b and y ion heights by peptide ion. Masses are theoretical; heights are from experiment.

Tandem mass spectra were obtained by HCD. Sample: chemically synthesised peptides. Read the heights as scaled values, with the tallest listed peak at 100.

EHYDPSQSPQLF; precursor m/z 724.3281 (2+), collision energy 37
166.086	66	y1
267.109	94	b2
279.170	29	y2
365.146	4	b6^2
430.172	52	b3
472.691	8	b8^2
504.282	20	y4
545.199	100	b4
642.252	16	b5
729.284	27	b6
857.342	39	b7
944.374	66	b8
1018.484	20	y9
1169.486	25	b10

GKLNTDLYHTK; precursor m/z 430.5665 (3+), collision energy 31
147.113	33	y1
186.124	63	b2
193.113	10	y3^2
248.160	47	y2
257.653	2	b5^2
274.645	12	y4^2
299.208	21	b3
315.166	7	b6^2
331.187	24	y5^2
385.219	79	y3
388.701	6	y6^2
413.251	11	b4
439.224	15	y7^2
496.246	19	y8^2
514.298	3	b5
521.769	2	b9^2
548.283	100	y4
552.788	12	y9^2
572.293	6	b10^2
629.325	44	b6
661.367	57	y5
742.409	8	b7
776.394	46	y6
877.441	29	y7
905.473	3	b8
991.484	16	y8

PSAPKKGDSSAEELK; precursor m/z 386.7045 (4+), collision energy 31
147.113	100	y1
185.092	37	b2
241.142	2	b5^2
256.129	27	b3
259.645	2	y4^2
260.197	67	y2
261.145	7	b8^3
290.156	2	b9^3
295.163	7	y5^2
305.190	2	b6^2
319.166	6	b10^3
353.182	3	b4
389.239	32	y3
391.214	11	b8^2
430.230	2	y12^3
434.730	8	b9^2
478.246	18	b10^2
481.277	4	b5
513.764	14	b11^2
518.282	72	y4
589.319	37	y5
676.351	4	y6